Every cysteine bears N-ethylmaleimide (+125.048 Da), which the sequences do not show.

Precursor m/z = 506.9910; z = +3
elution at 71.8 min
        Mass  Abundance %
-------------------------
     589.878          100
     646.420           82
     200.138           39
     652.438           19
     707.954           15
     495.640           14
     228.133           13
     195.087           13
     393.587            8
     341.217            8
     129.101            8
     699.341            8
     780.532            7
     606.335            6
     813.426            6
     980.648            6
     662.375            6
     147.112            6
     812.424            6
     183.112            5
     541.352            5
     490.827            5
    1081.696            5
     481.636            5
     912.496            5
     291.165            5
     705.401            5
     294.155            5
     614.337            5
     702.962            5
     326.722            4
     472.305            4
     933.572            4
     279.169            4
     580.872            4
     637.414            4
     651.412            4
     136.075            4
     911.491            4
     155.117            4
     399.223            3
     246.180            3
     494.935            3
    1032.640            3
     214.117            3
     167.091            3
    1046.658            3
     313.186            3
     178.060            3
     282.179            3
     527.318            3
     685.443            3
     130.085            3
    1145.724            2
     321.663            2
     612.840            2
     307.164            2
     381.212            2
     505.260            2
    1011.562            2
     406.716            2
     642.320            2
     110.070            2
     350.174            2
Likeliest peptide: NLLPTSIKPPVLVK - high, 99%
PTMs: none
Precursor mass error: -2.2 ppm
Explained intensity: 65%
Cleavages seen: 9 of 13
Observed mass: 1517.951 Da
Peaks accounted for: y1-H2O 129.101; y1-NH3 130.085; y1 147.112; a2 200.138; b2 228.133; y2 246.180; y6^2 326.722; b3 341.217; y11^3 393.587; internal LPTS 399.223; y9^2 490.827; internal PTSIK 527.318; y10^2 541.352; y11-H2O^2 580.872; y11^2 589.878; y12-H2O^2 637.414; y12^2 646.420; y6 652.438; y13^2 702.962; y7 780.532; y9 980.648; y10 1081.696
Likely co-fragmented peptide: GHVNVVVIGHVDSGK/3 at m/z 506.28, with b2 195.087; y3 291.165; b3 294.155; y5 505.260; b6 606.335; y6 642.320; y7 699.341; b7 705.401; y8 812.424; y9 911.491

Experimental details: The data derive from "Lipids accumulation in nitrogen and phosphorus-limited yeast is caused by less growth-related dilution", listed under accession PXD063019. The study's record names Yarrowia lipolytica and Rhodotorula toruloides. Experimental condition: strain: IFO0880; material: cells; method: label-free data-dependent acquisition, Orbitrap Fusion Lumos. The protease used was trypsin. Peptide fragmentation: HCD.